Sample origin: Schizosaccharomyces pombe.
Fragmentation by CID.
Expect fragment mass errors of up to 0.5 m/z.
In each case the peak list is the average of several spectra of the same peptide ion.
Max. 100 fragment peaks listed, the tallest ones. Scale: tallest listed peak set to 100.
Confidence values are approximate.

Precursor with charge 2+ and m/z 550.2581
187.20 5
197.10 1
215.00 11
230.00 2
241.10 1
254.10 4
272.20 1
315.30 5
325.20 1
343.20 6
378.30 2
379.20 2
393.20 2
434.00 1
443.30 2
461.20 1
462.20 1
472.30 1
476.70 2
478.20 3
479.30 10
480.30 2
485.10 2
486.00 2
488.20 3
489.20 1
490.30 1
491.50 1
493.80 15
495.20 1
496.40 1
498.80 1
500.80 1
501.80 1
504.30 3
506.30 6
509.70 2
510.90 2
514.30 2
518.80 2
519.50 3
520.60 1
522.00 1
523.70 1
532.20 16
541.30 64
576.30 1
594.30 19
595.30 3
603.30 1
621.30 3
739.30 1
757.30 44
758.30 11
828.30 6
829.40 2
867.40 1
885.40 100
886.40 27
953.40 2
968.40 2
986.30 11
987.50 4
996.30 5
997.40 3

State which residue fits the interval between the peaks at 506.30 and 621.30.
The interval measures 115.00 and matches aspartate (D), residue mass 115.03.

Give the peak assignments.
378.30 -> y(3) +C[+57.0215]AK | 479.30 -> y(4) +T | 594.30 -> y(5) +D | 757.30 -> y(6) +Y | 828.30 -> y(7) +A | 885.40 -> y(8) +G | 443.30 -> y(8)++ | 986.30 -> y(9) +T | 493.80 -> y(9)++ | 215.00 -> b(2) +IT | 343.20 -> b(4) +GA | 506.30 -> b(5) +Y | 621.30 -> b(6) +D | 254.10 -> b(3)-H2O | 488.20 -> b(5)-H2O | 187.20 -> a(2) | 315.30 -> a(4) | 478.20 -> a(5) | 541.30 -> precursor-H2O++ | 480.30 -> y(4) isotope | 489.20 -> b(5)-H2O isotope | 595.30 -> y(5) isotope | 758.30 -> y(6) isotope | 829.40 -> y(7) isotope | 886.40 -> y(8) isotope

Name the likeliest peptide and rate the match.
ITGAYDTC[+57.0215]AK
Match confidence: confident, 99%

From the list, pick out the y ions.
y3, y4, y5, y6, y7, y8 and y9.

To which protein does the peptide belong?
Carboxypeptidase Y (cpy1, O13849), residues 792 to 801.

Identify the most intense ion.
Peak m/z 885.40 -> y(8): the last 8 residues (GAYDTCAK), charge 1+.